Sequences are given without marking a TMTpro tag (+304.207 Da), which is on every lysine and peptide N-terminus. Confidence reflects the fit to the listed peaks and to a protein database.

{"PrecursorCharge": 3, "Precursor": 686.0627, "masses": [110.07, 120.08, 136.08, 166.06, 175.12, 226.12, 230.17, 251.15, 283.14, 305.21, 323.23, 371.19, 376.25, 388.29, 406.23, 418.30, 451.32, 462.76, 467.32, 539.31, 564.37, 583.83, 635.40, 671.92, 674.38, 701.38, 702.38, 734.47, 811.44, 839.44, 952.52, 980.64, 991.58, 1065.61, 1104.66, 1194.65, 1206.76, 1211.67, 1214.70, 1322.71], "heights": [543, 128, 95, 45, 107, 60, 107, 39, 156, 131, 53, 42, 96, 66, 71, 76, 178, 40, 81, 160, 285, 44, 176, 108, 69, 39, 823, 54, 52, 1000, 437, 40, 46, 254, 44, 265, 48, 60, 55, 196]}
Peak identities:
m/z 451.32: y1 +K
m/z 564.37: y2 +P(ox)
m/z 635.40: y3 +A
m/z 734.47: y4 +V
m/z 991.58: y6 +EQ
m/z 1104.66: y7 +L
m/z 376.25: b1 +A
m/z 539.31: b2 +Y
m/z 702.38: b3 +Y
m/z 839.44: b4 +H
m/z 952.52: b5 +L
m/z 1065.61: b6 +L
m/z 1194.65: b7 +E
m/z 1322.71: b8 +Q
m/z 674.38: a3
m/z 811.44: a4
m/z 251.15: int. HL
m/z 371.19: int. LEQ
m/z 110.07: H immonium
m/z 136.08: Y immonium
m/z 305.21: intact tag
Matches:
* AYYHLLEQVAP(ox)K 90%
Mods: oxidation on P11 | Calculated mass: 2055.1650 Da | Error: +0.6 ppm | Matched intensity: 78% | Protein: Plastin-2 (Lcp1, Q61233) | Location: 298-309 | Species: Mus musculus | Measured neutral mass: 2055.166 Da

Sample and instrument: In terms of species, the sample is from Mus musculus. The sample: strain: C57BL/6J; genotype: wild type; mixed in run: ages 6, 15, 24 and 30 months. Enzyme used for proteolysis: trypsin. Instrument of acquisition: Orbitrap Fusion Lumos.